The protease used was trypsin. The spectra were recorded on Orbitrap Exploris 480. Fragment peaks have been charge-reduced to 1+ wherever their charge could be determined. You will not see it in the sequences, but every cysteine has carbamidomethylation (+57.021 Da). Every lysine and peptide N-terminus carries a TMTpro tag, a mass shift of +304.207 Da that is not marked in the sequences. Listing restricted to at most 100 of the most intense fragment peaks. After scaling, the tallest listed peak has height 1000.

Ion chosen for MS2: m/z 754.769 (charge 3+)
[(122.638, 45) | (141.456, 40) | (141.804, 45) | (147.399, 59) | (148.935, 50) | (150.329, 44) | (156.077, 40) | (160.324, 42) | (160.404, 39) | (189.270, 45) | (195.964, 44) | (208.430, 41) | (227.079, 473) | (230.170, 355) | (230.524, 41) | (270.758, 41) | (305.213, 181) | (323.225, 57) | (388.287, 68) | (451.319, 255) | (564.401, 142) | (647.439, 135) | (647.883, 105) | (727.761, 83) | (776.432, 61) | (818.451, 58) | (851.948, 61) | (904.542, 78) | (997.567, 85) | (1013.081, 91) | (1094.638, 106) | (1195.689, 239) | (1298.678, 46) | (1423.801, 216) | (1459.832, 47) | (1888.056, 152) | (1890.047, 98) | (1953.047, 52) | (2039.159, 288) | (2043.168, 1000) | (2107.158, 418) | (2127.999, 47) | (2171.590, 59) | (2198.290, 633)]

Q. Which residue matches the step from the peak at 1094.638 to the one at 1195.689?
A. The interval measures 101.051 and matches threonine (T), residue mass 101.048.

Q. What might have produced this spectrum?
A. NDKQTVEQM[Oxidation]LK (near certain, 99%)

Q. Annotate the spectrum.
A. 451.319 [y1+] | 564.401 [y2+] | 1094.638 [b4+] | 1195.689 [b5+] | 647.883 [b6++] | 1423.801 [b7+] | 776.432 [b8++] | 647.439 [y3-CH4SO+] | 904.542 [y5-CH4SO+] | 305.213 [intact tag]

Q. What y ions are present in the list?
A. y1 and y2.

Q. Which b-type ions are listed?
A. b4, b5, b6, b7 and b8.

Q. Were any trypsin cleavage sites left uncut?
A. No cut occurred after K3, so the count is 1.

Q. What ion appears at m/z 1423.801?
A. The ion b7+ gives the peak at m/z 1423.801; it corresponds to the first 7 residues (NDKQTVE), charge 1+.